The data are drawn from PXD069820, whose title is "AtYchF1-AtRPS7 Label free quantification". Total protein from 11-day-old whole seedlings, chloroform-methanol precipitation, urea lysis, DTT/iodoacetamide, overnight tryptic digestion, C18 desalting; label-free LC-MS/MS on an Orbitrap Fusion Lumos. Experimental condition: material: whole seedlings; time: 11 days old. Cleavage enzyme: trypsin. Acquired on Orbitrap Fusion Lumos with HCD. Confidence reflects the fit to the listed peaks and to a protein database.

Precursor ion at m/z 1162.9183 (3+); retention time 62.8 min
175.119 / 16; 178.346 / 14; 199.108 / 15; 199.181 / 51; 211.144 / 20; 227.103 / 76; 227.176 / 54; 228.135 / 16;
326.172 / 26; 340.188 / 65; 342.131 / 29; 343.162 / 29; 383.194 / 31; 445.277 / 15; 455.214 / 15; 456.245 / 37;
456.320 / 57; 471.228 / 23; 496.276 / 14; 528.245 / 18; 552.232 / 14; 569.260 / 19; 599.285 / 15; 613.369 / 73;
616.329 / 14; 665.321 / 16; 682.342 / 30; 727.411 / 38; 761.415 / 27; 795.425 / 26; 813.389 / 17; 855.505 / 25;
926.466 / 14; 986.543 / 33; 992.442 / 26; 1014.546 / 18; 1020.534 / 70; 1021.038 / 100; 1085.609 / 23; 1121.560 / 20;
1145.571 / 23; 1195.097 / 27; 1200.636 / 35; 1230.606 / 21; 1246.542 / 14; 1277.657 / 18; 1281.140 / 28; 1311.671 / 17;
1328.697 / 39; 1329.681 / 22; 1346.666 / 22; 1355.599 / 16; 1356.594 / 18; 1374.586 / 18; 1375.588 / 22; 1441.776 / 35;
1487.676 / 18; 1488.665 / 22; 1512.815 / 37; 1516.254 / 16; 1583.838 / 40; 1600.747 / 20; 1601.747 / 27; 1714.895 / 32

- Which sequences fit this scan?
  ILNDPELMTAFSDPEVMAALQDVMKNPANLAK
Estimated confidence: 99%

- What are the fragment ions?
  {"1021.038": "y19++ 13C", "227.103": "PE internal", "613.369": "y6+", "1020.534": "y19++", "340.188": "PEL internal", "227.176": "b2+", "199.181": "a2+", "1583.838": "y15+", "1328.697": "y12+", "727.411": "y7+", "456.245": "b4+", "1512.815": "y14+", "1200.636": "y11+", "1441.776": "y13+", "986.543": "y9+", "1714.895": "y16+", "682.342": "b6+", "343.162": "LND internal", "342.131": "DPE internal", "1281.140": "y24++", "1195.097": "y22++", "326.172": "PEV internal", "795.425": "b7+", "855.505": "y8+", "1085.609": "y10+", "471.228": "PELM internal", "1346.666": "y25++", "1230.606": "y23++", "1121.560": "y21++", "528.245": "PEVMA internal", "1311.671": "y12-NH3+", "665.321": "b6-NH3+", "1516.254": "y28++", "228.135": "LN internal", "455.214": "DPEL internal", "199.108": "PE-CO internal", "599.285": "PEVMAA internal", "445.277": "y4+", "926.466": "b8+"}

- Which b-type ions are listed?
  b2, b4, b6, b7 and b8.